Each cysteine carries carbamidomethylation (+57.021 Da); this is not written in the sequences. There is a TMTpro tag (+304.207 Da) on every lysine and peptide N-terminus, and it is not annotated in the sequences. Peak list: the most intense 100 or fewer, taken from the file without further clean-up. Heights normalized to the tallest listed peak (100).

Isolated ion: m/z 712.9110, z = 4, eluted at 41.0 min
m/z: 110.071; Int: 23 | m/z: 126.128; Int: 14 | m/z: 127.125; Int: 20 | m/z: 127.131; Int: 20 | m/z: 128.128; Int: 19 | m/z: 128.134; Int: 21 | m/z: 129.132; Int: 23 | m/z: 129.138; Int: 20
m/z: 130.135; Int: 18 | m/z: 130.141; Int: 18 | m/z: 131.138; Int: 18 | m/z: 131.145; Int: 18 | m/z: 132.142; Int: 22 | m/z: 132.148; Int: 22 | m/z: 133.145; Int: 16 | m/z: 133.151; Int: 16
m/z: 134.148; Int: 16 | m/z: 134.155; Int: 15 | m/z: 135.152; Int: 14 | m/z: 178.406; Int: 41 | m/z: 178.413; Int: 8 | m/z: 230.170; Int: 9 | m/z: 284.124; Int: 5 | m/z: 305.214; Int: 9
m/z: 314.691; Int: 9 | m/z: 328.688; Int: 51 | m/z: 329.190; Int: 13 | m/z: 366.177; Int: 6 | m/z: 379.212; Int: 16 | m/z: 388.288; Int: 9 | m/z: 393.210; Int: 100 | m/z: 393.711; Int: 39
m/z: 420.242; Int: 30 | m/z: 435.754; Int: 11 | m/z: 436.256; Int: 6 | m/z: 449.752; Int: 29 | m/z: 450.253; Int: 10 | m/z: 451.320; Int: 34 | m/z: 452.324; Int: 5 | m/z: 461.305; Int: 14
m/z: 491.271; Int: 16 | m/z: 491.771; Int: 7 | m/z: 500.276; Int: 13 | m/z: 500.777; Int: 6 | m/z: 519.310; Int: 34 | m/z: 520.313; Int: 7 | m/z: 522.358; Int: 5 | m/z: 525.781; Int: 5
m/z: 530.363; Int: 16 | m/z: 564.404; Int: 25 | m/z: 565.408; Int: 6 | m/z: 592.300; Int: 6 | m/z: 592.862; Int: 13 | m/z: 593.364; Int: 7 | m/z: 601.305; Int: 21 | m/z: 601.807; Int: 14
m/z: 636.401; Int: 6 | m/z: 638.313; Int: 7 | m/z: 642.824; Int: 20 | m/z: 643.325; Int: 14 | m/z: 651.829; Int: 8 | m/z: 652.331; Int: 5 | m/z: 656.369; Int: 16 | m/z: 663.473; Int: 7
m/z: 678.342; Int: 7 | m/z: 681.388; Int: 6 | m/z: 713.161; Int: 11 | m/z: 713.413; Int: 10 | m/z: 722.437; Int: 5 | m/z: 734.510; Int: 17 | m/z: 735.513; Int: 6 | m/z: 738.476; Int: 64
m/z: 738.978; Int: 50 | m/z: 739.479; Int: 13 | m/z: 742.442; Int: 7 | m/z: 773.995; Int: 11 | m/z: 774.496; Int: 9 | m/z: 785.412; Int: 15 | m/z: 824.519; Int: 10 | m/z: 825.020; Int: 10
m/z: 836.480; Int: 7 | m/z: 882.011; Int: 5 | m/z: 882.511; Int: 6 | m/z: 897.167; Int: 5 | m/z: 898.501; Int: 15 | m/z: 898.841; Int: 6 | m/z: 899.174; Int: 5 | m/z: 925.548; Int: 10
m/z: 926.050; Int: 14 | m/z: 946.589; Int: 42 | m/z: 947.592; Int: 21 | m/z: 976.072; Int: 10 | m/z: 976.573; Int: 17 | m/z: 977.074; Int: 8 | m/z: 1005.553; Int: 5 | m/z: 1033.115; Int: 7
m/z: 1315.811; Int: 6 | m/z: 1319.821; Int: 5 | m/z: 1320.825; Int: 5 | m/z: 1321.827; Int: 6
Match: DVHEITSDTAPKPDAVLK
Conf.: 99%
PTMs: only the fixed ones | Formula: C108[13C]21H213N25[15N]6O39 | Share of listed intensity explained: 83% | Cleavages seen: 14 of 17 | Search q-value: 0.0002 | From protein: AT-rich interactive domain-containing protein 4B (ARID4B, Q4LE39) | Taxon: Homo sapiens | Precursor neutral mass: 2847.615 Da | Order taken from the database: S7-D8, P11-K12, P13-D14
Peak identities: 110.071 immonium H, 126.128 tag reporter, 127.125 tag reporter, 127.131 tag reporter, 128.128 tag reporter, 128.134 tag reporter, 129.132 tag reporter, 129.138 tag reporter, 130.135 tag reporter, 130.141 tag reporter, 131.138 tag reporter, 131.145 tag reporter, 132.142 tag reporter, 132.148 tag reporter, 133.145 tag reporter, 133.151 tag reporter, 134.148 tag reporter, 134.155 tag reporter, 135.152 tag reporter, 284.124 int(PDA), 305.214 whole tag, 328.688 b3++, 329.190 b3++ isotope, 366.177 int(VHE), 393.210 b4++, 393.711 b4++ isotope, 420.242 b1+, 449.752 b5++, 450.253 b5++ isotope, 451.320 y1+, 452.324 y1+ isotope, 491.271 b6-H2O++, 491.771 b6-H2O++ isotope, 500.276 b6++, 500.777 b6++ isotope, 519.310 b2+, 520.313 b2+ isotope, 530.363 int(PK), 564.404 y2+, 565.408 y2+ isotope, 592.300 b8-H2O++, 601.305 b8++, 601.807 b8++ isotope, 642.824 b9-H2O++, 643.325 b9-H2O++ isotope, 651.829 b9++, 652.331 b9++ isotope, 656.369 b3+, 663.473 y3+, 678.342 b10-H2O++, 734.510 y4+, 735.513 y4+ isotope, 738.476 y8++, 738.978 y8++ isotope, 739.479 y8++ 2nd isotope, 742.442 int(PKPD), 773.995 y9++, 774.496 y9++ isotope, 785.412 b4+, 824.519 y10++, 825.020 y10++ isotope, 898.501 b5+, 925.548 y12++, 926.050 y12++ isotope, 946.589 y6+, 947.592 y6+ isotope, 976.072 y13++, 976.573 y13++ isotope, 977.074 y13++ 2nd isotope

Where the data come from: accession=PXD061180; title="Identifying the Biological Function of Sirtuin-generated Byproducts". The sample was obtained from Homo sapiens. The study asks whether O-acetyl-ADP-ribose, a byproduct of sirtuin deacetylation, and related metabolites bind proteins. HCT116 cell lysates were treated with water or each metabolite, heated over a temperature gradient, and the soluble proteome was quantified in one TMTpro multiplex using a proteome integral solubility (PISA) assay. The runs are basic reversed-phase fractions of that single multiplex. Experimental condition: strain: HCT116; material: cell lysate; extract: soluble fraction after 48-58 °C heat gradient; multiplexed treatments: water control, O-acetyl-ADP-ribose, ADP-ribose, nicotinamide, NAD, AMP (1 mM each). Enzymatic digestion was performed using trypsin. Precursors were fragmented using HCD; instrument: Orbitrap Fusion Lumos.